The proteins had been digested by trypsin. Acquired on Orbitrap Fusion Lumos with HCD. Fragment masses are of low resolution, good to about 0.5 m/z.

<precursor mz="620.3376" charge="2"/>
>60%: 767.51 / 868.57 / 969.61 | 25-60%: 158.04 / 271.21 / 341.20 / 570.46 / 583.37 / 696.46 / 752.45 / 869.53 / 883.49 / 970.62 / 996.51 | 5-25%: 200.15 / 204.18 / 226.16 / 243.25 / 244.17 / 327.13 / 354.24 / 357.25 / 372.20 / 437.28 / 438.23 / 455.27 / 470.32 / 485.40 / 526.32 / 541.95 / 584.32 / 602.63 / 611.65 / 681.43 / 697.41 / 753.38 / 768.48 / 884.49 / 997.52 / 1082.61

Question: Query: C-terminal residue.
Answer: Lysine (K).

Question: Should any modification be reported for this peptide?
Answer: Yes, list carbamylation on the N-terminus.

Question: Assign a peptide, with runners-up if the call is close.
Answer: (carb)-NLTTALLEHGK
Assignment confidence: 0.90
Other possibilities: none close

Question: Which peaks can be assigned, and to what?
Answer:
y2 204.18
y3 341.20
y4 470.32
y5 583.37
y6 696.46
y7 767.51
y8 868.57
y9 969.61
y9^2+ 485.40
y10 1082.61
y10^2+ 541.95
b1 158.04
b2 271.21
b3 372.20
b3-18 354.24
b4-18 455.27
b5-18 526.32
b7-18 752.45
a2 243.25
p-18^2+ 611.65
y5 isotope 584.32
y6 isotope 697.41
b7-18 isotope 753.38
y7 isotope 768.48
y8 isotope 869.53
y9 isotope 970.62

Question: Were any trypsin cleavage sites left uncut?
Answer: No, none.

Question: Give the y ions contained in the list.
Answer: y2, y3, y4, y5, y6, y7, y8, y9 and y10.

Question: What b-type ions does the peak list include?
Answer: b1, b2 and b3.